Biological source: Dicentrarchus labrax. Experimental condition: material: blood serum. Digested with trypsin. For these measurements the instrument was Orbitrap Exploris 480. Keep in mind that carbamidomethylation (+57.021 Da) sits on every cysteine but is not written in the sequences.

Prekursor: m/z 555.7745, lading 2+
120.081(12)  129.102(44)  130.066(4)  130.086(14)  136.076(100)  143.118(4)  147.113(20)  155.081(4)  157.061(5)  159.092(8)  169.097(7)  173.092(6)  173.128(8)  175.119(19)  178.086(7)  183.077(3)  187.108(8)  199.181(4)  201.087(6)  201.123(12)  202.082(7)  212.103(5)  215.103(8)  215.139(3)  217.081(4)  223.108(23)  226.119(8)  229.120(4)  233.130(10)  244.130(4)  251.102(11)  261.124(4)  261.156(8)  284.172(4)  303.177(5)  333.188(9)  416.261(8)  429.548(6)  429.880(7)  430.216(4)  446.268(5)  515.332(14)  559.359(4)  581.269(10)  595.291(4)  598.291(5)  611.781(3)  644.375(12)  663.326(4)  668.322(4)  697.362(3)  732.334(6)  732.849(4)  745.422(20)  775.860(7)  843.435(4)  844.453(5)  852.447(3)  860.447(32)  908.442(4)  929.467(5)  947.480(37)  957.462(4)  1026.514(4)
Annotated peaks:
ion	m/z
y1	175.119
y2	303.177
y3	416.261
y4	515.332
y5	644.375
y6	745.422
y7	860.447
y8	947.480
b2	251.102
y8-18	929.467
a2	223.108
int(EV-28)	201.123
int(N(deam)T)	217.081
int(EV)	229.120
Y immonium	136.076
Sequence: YSN(deam)TEVLQR (very high, 99%)
Explained intensity: 48%; Cleavages seen: 8 of 8; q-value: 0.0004; Protein: Biotinidase (A0A8C4ELY3); Protein's organism: Dicentrarchus labrax; Neutral mass: 1109.534 Da; Residues whose order the peaks leave open: none